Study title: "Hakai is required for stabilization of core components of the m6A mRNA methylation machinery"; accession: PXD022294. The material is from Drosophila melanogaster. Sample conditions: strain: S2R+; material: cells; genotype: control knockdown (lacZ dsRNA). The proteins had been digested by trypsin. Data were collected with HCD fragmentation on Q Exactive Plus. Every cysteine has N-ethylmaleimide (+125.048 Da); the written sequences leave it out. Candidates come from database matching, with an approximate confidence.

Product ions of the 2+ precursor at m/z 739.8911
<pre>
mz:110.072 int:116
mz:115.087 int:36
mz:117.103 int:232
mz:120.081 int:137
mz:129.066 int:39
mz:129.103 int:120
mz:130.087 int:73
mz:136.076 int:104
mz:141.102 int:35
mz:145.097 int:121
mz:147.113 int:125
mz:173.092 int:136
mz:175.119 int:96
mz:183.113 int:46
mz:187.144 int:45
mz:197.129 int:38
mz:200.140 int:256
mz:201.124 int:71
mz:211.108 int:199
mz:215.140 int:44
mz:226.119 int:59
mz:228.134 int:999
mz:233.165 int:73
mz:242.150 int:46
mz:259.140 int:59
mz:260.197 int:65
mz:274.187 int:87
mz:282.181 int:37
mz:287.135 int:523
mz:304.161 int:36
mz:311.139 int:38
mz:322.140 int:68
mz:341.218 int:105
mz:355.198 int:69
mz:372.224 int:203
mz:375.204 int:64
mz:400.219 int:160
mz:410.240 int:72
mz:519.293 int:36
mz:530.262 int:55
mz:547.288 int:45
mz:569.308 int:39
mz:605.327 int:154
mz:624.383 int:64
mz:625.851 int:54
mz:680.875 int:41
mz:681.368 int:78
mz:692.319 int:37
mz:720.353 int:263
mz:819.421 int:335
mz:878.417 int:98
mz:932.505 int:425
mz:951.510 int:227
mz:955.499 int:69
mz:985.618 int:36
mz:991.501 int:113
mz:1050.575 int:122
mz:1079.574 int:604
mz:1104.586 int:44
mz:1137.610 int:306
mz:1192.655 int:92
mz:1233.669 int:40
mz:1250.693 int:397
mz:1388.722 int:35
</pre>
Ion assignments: 120.081 (imm F) | 129.103 (y1-H2O+) | 130.087 (y1-NH3+) | 145.097 (a2+) | 147.113 (y1+) | 173.092 (b2+) | 259.140 (a3+) | 260.197 (y2+) | 287.135 (b3+) | 372.224 (a4+) | 375.204 (int NIF) | 400.219 (b4+) | 519.293 (a5+) | 530.262 (b5-NH3+) | 547.288 (b5+) | 605.327 (y6+) | 720.353 (y7+) | 819.421 (y8+) | 932.505 (y9+) | 1079.574 (y10+) | 1192.655 (y11+)
ID: TANIFLVDGSNSLK 90%
Mods: none; Molecular formula: C65H107N17O22; Mass error: -6.8 ppm; Explained intensity: 44%; Backbone bonds with an ion: 9 of 13; Stretches of unproven order: T1-A2, G9-S12
Probably mixed in: VQLSVCVNHIIK, 2+, precursor 739.41. Ions: 228.134 (b2+) | 341.218 (b3+) | 624.383 (y5+) | 951.510 (y7+) | 1050.575 (y8+) | 1137.610 (y9+) | 1250.693 (y10+)